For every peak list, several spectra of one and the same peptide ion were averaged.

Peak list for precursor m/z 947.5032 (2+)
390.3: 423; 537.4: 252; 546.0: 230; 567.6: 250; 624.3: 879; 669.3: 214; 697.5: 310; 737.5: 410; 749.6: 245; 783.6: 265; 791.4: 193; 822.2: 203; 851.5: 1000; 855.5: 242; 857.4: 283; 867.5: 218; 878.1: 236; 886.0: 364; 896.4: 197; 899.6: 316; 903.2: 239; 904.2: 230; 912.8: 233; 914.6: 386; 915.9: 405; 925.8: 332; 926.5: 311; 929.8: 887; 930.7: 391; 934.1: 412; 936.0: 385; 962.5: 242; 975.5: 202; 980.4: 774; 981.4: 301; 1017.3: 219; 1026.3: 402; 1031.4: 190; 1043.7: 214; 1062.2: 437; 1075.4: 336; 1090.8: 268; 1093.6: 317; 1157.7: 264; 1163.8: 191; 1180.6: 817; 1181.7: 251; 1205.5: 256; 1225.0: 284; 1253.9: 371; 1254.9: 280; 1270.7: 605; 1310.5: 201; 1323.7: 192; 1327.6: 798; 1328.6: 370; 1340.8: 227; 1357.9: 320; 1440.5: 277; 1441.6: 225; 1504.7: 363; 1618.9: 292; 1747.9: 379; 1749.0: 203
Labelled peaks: 390.3 is y3, 537.4 is y4, 624.3 is y5, 737.5 is y6, 851.5 is y7, 980.4 is y8, 1093.6 is y9, 1180.6 is y10, 1327.6 is y11, 1440.5 is y12, 567.6 is b5, 914.6 is b8, 1043.7 is b9, 1157.7 is b10, 1270.7 is b11, 1357.9 is b12, 1504.7 is b13, 1618.9 is b14, 1747.9 is b15, 962.5 is y8-H2O, 697.5 is b6-NH3, 783.6 is b7-H2O, 1340.8 is b12-NH3, 981.4 is y8 isotope, 1181.7 is y10 isotope, 1328.6 is y11 isotope, 1441.6 is y12 isotope, 1749.0 is b15 isotope
ID: LLLNLFSLENLSM(ox)NEK [near certain]
Mods: oxidation on M13; Molecular formula: C84H140N20O27S; Theoretical neutral mass: 1892.9918 Da; Explained intensity: 52%; Backbone bonds with an ion: 12 of 15; Species: Schizosaccharomyces pombe; Order not shown by the fragments: L1-N4

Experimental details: Source organism: Schizosaccharomyces pombe. Fragmentation method: CID. The fragment scans are low resolution (about ±0.5 m/z).